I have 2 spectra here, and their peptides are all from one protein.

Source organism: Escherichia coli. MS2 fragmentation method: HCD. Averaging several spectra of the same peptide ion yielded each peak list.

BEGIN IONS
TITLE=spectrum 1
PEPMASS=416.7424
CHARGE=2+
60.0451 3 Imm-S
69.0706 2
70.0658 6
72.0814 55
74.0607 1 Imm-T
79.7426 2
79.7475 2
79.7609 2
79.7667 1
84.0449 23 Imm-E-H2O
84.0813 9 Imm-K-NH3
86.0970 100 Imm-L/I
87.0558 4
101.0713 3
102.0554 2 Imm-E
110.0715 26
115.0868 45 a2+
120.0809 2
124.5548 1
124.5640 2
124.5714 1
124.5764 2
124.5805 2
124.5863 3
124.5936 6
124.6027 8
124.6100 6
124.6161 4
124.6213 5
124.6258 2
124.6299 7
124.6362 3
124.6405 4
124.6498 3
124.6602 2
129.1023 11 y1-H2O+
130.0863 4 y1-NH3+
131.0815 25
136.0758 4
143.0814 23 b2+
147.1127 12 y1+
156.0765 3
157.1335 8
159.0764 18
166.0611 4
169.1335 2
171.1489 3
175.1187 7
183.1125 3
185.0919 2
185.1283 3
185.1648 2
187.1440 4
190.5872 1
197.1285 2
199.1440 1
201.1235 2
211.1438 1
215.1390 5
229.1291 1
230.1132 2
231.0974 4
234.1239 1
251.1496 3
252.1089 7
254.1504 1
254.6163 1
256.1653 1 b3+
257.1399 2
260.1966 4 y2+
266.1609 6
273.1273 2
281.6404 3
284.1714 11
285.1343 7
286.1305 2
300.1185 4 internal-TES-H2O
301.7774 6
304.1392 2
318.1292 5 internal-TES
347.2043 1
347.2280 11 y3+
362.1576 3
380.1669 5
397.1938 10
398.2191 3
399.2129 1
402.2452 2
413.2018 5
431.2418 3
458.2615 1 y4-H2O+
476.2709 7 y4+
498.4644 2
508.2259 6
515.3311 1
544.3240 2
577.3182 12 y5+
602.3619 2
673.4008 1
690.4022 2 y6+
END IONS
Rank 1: AAITESLK, probability 99%

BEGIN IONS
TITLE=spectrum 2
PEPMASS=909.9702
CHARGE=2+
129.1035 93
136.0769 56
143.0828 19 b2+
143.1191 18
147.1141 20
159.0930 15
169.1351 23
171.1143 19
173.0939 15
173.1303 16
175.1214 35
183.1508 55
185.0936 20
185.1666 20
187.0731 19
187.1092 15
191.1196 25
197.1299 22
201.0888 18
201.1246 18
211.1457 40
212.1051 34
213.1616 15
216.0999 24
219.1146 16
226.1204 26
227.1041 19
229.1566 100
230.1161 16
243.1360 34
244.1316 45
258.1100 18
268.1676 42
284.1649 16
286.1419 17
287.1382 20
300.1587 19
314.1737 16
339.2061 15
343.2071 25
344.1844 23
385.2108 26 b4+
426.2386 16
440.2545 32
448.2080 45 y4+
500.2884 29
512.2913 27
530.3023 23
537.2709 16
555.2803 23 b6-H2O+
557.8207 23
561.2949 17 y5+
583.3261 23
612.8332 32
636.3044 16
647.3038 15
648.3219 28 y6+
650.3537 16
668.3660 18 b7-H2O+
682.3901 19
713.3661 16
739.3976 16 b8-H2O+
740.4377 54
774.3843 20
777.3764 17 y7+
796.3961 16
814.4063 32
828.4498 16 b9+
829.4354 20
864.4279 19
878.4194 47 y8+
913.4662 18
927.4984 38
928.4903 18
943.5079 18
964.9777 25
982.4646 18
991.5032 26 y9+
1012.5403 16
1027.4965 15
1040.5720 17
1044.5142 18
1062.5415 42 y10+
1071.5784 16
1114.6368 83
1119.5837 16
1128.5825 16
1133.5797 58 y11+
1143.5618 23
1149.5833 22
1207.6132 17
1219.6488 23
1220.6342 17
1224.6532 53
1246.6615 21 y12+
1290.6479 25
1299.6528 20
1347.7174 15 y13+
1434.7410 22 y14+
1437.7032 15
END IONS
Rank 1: AALESTLAAITESLKEGD, probability 99%

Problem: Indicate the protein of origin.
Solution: DNA-binding protein HU-alpha (hupA, P0ACF0).

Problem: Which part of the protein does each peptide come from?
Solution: AALESTLAAITESLKEGD (23-40), AAITESLK (30-37).

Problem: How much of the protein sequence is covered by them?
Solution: 18 of 90 residues covered (20%).